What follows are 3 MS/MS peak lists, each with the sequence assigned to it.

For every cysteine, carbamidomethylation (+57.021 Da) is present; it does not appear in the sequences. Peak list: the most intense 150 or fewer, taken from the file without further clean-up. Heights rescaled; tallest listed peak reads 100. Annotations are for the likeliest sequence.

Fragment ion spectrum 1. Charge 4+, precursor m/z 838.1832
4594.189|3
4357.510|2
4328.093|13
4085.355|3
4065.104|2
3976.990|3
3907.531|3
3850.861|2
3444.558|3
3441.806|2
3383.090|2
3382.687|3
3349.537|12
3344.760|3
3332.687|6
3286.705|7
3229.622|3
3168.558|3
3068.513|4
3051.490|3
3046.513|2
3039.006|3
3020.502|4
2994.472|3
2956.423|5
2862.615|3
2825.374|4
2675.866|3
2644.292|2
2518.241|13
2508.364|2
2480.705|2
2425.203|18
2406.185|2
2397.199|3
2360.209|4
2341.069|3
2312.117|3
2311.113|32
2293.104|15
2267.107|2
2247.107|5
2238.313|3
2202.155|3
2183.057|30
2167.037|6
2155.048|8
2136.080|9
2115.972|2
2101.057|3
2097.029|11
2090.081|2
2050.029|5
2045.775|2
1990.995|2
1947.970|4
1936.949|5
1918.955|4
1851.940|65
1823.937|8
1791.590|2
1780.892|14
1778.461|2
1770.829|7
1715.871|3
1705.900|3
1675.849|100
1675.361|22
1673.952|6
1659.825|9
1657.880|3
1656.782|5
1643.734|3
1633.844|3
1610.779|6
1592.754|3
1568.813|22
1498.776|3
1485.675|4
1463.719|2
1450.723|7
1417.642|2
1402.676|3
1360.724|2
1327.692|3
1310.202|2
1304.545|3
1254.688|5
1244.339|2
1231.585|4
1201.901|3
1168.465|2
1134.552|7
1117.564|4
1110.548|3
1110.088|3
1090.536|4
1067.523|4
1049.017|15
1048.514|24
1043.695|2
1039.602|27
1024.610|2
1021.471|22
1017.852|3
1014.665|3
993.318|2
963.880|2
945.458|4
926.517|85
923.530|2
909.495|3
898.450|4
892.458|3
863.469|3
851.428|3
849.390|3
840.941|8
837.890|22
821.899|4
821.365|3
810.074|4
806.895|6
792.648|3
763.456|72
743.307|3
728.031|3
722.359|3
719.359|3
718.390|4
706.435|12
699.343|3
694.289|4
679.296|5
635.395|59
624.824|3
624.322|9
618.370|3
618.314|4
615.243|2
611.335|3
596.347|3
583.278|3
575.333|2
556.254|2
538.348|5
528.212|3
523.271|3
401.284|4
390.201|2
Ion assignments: y3 401.28, y4 538.35, y5 635.40, y6 706.44, y7 763.46, y8 926.52, y9 1039.60, y11 1254.69, y13 1498.78, y17 1918.96, b8 1021.47, b9 1134.55, b10^2 624.32, b11 1360.72, b13 1568.81, b15 1780.89, b16 1851.94, b18^2 1048.51, b18^3 699.34, b19 2183.06, b20 2311.11, b23 2644.29, y5-NH3 618.37, y8-NH3 909.50, y26-NH3^2 1450.72, b20-CH4SO 2247.11, b20-H2O 2293.10, b21-CH4SO 2360.21, b21-H2O 2406.19, a16 1823.94, a19 2155.05, prec^2 1675.36, int(PDAPM[Oxidation]) 528.21, int(PDAPM[Oxidation]S) 615.24, b10^2 isotope 624.82, b18^2 isotope 1049.02, b20 isotope 2312.12
Matches: {"FERPQYAEILLAHPDAPM[Oxidation]SQIYGAPHLLR": 0.99}
Modified residues: oxidation on M18
Calculated mass: 3348.7078 Da
Precursor error: -1.2 ppm
Species: Mus musculus
Neutral mass: 3348.704 Da
Order not shown by the fragments: F1-E8, P14-D15, P17-M18, L27-R29

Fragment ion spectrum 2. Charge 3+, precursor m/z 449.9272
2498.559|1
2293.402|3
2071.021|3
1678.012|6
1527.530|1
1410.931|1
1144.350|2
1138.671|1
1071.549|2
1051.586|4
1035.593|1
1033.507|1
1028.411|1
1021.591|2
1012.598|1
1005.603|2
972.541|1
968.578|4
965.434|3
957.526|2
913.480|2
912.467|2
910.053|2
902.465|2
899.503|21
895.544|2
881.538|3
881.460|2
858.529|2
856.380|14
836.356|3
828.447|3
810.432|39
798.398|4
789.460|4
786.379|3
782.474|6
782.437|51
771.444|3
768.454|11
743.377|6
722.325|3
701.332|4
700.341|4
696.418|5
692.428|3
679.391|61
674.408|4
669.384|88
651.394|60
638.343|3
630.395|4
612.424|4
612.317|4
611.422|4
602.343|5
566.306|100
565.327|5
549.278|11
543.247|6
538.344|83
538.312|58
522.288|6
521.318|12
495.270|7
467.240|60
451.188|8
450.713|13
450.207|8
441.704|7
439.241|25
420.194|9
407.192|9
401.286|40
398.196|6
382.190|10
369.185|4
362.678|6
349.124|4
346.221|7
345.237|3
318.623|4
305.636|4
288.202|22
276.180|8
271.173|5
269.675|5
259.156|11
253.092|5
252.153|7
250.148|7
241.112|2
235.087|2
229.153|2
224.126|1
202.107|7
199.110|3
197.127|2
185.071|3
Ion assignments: y2 288.20, y3 401.29, y4 538.34, y4^2 269.68, y5 669.38, y6 782.47, y7 881.54, b3 467.24, b4 566.31, b5 679.39, b6 810.43, y2-NH3 271.17, y4-NH3 521.32, b4-NH3 549.28, a2 276.18, a3 439.24, a4 538.31, a5 651.39, a6 782.44, int(IMH) 382.19
Matches: {"RFYVIMHILR": 0.99}
Modified residues: none
Calculated mass: 1346.7645 Da
Precursor error: -3.5 ppm
Species: Mus musculus
Neutral mass: 1346.760 Da
Order not shown by the fragments: R1-Y3, L9-R10

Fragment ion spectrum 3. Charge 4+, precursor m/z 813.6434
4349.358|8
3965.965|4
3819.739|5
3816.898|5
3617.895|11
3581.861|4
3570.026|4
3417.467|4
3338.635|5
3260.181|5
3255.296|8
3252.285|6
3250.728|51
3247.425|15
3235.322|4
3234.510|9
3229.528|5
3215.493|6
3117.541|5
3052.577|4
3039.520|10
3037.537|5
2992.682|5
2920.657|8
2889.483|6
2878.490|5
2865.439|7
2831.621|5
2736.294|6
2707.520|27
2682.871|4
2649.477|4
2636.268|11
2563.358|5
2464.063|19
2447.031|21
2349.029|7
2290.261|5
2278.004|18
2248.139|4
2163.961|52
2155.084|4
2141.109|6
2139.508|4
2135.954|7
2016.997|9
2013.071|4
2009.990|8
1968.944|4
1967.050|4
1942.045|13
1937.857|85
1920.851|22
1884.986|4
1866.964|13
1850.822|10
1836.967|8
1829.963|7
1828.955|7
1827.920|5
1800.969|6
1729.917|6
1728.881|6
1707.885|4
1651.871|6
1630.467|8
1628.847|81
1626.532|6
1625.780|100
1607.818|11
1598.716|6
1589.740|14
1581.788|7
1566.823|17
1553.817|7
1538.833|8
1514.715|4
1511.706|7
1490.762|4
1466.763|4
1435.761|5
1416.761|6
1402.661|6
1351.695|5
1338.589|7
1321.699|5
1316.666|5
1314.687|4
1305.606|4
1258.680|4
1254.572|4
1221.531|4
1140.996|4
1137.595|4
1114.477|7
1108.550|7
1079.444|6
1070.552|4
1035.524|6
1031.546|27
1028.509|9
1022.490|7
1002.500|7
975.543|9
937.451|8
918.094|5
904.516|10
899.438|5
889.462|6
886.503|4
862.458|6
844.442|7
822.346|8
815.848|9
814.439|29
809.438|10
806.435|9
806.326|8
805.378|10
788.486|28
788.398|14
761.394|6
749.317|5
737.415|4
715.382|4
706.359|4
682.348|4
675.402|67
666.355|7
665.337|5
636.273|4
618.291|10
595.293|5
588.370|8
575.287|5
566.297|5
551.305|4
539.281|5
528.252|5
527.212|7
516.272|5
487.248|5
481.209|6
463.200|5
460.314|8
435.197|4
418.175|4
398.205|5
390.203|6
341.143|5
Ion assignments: y4 460.31, y5 588.37, y6 675.40, y7 788.49, y12 1314.69, y19 2155.08, b6 749.32, b7 806.33, b12 1338.59, b16 1850.82, b17 1937.86, b19 2163.96, b20 2278.00, b21 2349.03, b22 2464.06, y18-NH3 2009.99, b10-H2O 1079.44, b17-NH3 1920.85, b22-NH3 2447.03, a19 2135.95, int(PEN) 341.14, int(PENAD) 527.21
Matches: {"M[Oxidation]GPHFYGFGSQLLHFDSPENADISQSLLK": 0.90}
Modified residues: oxidation on M1
Calculated mass: 3250.5393 Da
Precursor error: +1.6 ppm
Species: Mus musculus
Neutral mass: 3250.544 Da
Order not shown by the fragments: M1-Y6, F8-S10, Q11-L12, L13-D16, P18-E19, S26-K29

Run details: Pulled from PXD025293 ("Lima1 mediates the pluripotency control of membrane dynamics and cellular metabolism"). Sample from Mus musculus. Proteins were cut into peptides with trypsin. The data come from timsTOF Pro. The peak lists were processed by MaxQuant, which moves fragments of known charge to their 1+ m/z.